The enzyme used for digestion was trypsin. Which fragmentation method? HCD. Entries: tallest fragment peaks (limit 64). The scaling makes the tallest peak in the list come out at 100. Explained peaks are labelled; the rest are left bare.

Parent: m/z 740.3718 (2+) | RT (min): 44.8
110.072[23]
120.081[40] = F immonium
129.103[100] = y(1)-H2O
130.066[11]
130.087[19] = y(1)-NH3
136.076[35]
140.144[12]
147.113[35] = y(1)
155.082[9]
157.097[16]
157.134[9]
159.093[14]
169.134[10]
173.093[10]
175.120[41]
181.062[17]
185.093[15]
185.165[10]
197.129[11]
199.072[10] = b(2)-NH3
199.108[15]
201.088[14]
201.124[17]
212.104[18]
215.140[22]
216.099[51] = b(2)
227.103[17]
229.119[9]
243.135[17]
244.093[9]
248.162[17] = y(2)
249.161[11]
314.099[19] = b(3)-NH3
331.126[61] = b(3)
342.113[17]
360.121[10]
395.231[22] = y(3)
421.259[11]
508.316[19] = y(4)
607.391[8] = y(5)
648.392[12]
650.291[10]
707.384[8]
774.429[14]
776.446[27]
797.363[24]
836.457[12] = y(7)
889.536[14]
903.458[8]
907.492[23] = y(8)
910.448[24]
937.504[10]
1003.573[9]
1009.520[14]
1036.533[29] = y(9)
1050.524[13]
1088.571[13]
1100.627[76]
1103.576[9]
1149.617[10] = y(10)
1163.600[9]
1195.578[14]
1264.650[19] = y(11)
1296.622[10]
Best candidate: SQDIEANDVLFTK
Est. probability: 99%
Formula: C64H102N16O24 | Mass error: +2.5 ppm | Bonds covered: 10 of 12 | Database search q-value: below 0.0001 | Order not shown by the fragments: S1-Q2, N7-D8
Probably mixed in: ETM[+15.9949]PNIQQVFVR (2+, m/z 739.38): y(1) (175.120) | y(3) (421.259) | y(6) (776.446) | y(8) (1003.573) | y(9) (1100.627)